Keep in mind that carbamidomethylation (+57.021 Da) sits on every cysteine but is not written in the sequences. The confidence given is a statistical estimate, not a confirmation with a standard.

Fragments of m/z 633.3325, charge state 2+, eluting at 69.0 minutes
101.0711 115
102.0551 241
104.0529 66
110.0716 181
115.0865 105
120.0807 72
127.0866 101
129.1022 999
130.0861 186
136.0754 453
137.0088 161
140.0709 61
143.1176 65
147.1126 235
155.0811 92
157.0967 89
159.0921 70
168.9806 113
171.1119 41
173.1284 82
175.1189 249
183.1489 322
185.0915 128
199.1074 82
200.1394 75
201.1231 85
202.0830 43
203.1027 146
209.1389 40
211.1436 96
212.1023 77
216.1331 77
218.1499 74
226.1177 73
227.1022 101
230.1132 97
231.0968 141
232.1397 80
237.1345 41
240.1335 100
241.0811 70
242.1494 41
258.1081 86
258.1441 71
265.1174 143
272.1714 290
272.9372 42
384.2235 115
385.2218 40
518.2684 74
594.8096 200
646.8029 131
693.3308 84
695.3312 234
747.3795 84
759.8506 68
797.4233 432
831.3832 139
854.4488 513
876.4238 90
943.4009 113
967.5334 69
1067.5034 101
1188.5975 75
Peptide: SGGPIGPGSGPNLR [probable]
Mods: none
Elemental formula: C53H88N18O18
Precursor mass error: -1.5 ppm
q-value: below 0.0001
Order not shown by the fragments: S1-G3, P7-L13
Assignments: {"175.1189": "y1", "202.0830": "b3", "385.2218": "y3-17", "797.4233": "y8", "854.4488": "y9", "967.5334": "y10"}

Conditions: The study's record names Macaca mulatta and Rattus norvegicus. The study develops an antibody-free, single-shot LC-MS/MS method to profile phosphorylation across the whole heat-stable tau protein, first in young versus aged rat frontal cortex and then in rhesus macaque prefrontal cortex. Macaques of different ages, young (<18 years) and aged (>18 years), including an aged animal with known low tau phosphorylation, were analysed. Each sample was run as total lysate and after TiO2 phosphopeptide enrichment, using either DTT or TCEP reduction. The sample: material: dorsolateral prefrontal cortex; time: 28.6 years of age; age group: aged; extract: heat-stable fraction, total lysate (unenriched). The protein sample was treated with trypsin for digestion. Instrument of acquisition: Q Exactive.